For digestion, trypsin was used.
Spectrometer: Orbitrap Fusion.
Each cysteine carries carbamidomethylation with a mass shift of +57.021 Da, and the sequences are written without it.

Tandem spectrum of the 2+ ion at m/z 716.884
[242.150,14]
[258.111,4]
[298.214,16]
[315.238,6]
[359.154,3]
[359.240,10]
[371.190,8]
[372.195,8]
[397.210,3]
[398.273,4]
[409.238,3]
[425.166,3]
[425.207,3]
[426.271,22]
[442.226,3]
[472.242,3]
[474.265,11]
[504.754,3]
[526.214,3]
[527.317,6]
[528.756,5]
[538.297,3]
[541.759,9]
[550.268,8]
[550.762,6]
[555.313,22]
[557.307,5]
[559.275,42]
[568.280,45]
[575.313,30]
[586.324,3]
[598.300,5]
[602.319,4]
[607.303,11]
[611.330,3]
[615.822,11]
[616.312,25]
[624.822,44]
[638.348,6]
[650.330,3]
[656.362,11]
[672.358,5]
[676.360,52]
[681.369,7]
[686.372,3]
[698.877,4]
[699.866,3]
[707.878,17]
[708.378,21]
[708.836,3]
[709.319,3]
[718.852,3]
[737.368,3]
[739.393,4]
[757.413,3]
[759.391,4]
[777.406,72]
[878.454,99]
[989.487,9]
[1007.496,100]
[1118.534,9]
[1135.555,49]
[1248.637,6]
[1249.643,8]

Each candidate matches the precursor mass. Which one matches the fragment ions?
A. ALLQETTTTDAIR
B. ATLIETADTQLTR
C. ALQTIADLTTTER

Pick A, ALLQETTTTDAIR.

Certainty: 99%
Peak annotations: y3 359.240; y4 474.265; y5 575.313; y6 676.360; y7 777.406; y8 878.454; y9 1007.496; y10 1135.555; y10^2+ 568.280; y11 1248.637; y11^2+ 624.822; y12^2+ 681.369; b3 298.214; b4 426.271; b5 555.313; b6 656.362; b7 757.413; y5-18 557.307; y7-18 759.391; y9-18 989.487; y10-17 1118.534; y10-18^2+ 559.275; y11-18^2+ 615.822; y11-17^2+ 616.312; y12-18^2+ 672.358; b4-17 409.238; b6-18 638.348; b7-18 739.393; a4 398.273; a5 527.317; precursor-18^2+ 707.878; precursor-17^2+ 708.378; internal LQ 242.150; internal QET 359.154; internal LQE 371.190; internal LQET 472.242; y11 iso1 1249.643